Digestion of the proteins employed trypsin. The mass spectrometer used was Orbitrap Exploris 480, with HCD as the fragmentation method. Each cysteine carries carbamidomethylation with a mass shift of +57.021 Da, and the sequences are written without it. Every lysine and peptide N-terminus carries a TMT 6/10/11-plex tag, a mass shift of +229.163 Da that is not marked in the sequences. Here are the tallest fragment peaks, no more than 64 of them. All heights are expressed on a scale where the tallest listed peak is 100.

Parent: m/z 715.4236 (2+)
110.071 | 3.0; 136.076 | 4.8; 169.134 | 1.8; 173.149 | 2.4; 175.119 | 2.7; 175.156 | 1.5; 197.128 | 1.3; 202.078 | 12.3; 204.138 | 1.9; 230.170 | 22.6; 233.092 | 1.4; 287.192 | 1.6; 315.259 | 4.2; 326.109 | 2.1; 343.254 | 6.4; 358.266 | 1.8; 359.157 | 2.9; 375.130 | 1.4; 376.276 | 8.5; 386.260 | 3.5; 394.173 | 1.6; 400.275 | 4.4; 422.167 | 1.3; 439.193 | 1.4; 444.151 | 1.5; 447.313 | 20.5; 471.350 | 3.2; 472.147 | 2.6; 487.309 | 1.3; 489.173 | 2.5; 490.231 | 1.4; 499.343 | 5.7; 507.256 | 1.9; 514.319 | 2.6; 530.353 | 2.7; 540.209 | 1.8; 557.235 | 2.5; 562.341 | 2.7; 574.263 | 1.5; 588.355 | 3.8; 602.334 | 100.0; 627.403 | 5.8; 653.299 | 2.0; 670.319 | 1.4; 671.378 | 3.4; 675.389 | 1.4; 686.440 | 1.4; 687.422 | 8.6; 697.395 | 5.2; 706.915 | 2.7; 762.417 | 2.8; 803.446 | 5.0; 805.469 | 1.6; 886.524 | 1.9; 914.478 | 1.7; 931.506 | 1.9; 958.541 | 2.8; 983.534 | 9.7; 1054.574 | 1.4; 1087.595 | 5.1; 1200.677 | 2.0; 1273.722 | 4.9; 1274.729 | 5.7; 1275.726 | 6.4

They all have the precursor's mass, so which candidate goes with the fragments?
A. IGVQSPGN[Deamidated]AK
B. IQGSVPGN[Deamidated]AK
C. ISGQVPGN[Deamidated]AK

A. The number of matched b and y ions is 12 for A, 7 for B and 8 for C.

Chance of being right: 99%
Interpreted peaks: 230.17 [whole tag] | 315.26 [a1] | 343.25 [b1] | 358.27 [y1-H2O] | 376.28 [y1] | 400.28 [b2] | 447.31 [y2] | 471.35 [a3] | 499.34 [b3] | 562.34 [y3] | 602.33 [y4-NH3] | 627.40 [b4] | 706.92 [precursor-NH3(2+)] | 803.45 [y6] | 914.48 [y7-NH3] | 931.51 [y7] | 983.53 [b8] | 1054.57 [b9] | 1087.60 [y9]